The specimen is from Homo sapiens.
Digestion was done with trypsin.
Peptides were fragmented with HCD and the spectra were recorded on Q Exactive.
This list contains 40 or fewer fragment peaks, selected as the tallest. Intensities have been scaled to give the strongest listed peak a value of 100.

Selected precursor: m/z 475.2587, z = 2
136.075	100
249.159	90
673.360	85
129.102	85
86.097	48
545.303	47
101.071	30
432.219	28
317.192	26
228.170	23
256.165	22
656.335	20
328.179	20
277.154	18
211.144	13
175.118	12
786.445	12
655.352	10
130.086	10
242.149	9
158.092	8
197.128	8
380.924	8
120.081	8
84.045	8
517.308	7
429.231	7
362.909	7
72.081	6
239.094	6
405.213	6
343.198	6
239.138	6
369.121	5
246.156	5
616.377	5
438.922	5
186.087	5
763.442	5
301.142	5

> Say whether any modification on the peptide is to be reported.
No reportable modification.

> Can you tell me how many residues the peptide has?
A total of 8 residues.

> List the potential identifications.
YLQLDAAR (confidence 99%)

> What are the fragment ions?
immonium Q-NH3 = 84.045 | immonium L/I = 86.097 | immonium Q = 101.071 | immonium Y = 136.075 | y1-NH3 = 158.092 | y1 = 175.118 | LQ internal = 242.149 | y2 = 246.156 | a2 = 249.159 | b2 = 277.154 | y3 = 317.192 | y6-H2O(2+) = 328.179 | b3 = 405.213 | y4 = 432.219 | y5 = 545.303 | y6-H2O = 655.352 | y6-NH3 = 656.335 | y6 = 673.360 | y7 = 786.445

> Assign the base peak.
Peak at m/z 136.075, assigned immonium Y: the immonium ion of tyrosine.

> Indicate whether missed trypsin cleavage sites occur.
Count: 0.

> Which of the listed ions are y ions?
y1, y2, y3, y4, y5, y6 and y7.

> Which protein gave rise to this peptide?
E3 ubiquitin-protein ligase RNF31 (RNF31, Q96EP0), residues 48 to 55.